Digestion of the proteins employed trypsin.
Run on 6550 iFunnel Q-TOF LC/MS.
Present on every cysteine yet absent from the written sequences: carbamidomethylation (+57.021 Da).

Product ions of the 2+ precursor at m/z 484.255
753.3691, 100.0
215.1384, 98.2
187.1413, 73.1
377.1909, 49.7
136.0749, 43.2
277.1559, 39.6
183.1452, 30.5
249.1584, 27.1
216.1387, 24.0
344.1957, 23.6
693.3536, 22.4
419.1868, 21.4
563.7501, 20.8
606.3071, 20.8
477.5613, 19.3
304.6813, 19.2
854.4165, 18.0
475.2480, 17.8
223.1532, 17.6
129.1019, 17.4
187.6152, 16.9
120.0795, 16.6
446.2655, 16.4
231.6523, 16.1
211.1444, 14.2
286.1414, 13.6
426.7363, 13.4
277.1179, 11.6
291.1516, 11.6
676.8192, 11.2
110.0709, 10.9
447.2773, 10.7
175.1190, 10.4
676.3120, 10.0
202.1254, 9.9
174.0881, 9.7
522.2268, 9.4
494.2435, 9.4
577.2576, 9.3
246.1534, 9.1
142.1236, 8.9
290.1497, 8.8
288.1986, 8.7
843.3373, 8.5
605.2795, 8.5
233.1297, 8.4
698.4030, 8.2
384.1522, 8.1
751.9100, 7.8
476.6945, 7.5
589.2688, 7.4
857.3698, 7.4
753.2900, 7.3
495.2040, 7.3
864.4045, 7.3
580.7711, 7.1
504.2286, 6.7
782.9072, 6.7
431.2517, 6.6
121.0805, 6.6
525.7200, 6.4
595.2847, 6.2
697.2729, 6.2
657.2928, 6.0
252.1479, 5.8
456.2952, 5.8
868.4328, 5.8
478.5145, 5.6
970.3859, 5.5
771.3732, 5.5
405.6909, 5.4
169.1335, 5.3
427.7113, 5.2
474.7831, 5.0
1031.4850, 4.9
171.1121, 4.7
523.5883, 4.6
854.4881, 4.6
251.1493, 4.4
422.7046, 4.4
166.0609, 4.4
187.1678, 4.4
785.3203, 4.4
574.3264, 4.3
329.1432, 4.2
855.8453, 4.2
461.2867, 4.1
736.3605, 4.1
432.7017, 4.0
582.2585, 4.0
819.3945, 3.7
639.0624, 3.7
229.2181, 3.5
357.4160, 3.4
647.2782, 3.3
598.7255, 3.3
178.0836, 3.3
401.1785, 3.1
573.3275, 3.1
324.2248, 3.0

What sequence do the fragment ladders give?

For precursor m/z 484.255 and charge 2+: neutral mass 966.495 Da.

y-ion series, C-terminus onward, starting at 19.018 (water plus a proton):
y1 175.1190: +156.1012 = R
y2 288.1986: +113.0796 = L/I
y4 446.2655: +158.0669 = a gap that fits A + S, or G + T (order open)
y5 606.3071: +160.0416 = C(+57.02)
y6 753.3691: +147.0620 = F
y7 854.4165: +101.0474 = T
From the end of the y ladder to the whole peptide (MH+): 113.09 = L/I

These singly charged ions give only part of the sequence: LTFC[158.0669 Da]LR. Mass does not tell L from I, so L stands for either.

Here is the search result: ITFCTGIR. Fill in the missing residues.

158.0669 = TG (calculated 158.069)
The whole peptide comes to 966.496 Da, against 966.495 measured.

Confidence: very high, 99%
Assignments:
ion	m/z
immonium F	120.0795
y1	175.1190
a2	187.1413
b2	215.1384
y2	288.1986
b3-H2O	344.1957
y6^2	377.1909
y7^2	427.7113
y4	446.2655
precursor-H2O^2	475.2480
b4-H2O	504.2286
y5-NH3	589.2688
b5-H2O	605.2795
y5	606.3071
y6	753.3691
y7	854.4165